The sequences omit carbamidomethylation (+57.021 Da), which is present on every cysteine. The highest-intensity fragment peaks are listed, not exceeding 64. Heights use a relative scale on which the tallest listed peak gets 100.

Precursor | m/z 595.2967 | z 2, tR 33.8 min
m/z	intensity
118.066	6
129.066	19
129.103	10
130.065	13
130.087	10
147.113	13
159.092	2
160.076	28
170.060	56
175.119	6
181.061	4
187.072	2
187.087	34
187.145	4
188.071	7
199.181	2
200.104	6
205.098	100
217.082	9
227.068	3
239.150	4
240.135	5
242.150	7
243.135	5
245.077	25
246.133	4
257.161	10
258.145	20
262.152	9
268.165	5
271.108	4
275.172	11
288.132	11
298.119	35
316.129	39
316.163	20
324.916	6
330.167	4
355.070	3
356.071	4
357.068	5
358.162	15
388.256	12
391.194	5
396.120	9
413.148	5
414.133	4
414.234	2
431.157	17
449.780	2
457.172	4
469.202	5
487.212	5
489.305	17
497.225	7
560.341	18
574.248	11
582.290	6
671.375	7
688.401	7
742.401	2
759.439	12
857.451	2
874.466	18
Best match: WQ[+0.9840]DAQATLQK
Match confidence: 99%
Competing matches: -
Molecular formula: C52H80N14O18; Calculated mass: 1188.5775 Da; Precursor mass error: +1.1 ppm; Bonds covered: 8 of 9; From protein: Sorting nexin-1 (SNX1, Q13596); Residues: 420-429
Interpreted peaks: [(147.113, "y1 +K"), (275.172, "y2 +Q"), (388.256, "y3 +L"), (489.305, "y4 +T"), (560.341, "y5 +A"), (688.401, "y6 +Q"), (759.439, "y7 +A"), (874.466, "y8 +D"), (316.129, "b2 +WQ[+0.9840]"), (431.157, "b3 +D"), (129.103, "y1-H2O"), (130.087, "y1-NH3"), (257.161, "y2-H2O"), (258.145, "y2-NH3"), (671.375, "y6-NH3"), (298.119, "b2-H2O"), (413.148, "b3-H2O"), (414.133, "b3-NH3"), (288.132, "a2"), (414.234, "int QATL"), (159.092, "imm W")]

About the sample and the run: Biological source: Homo sapiens. Cleaved with trypsin. The fragmentation method was HCD.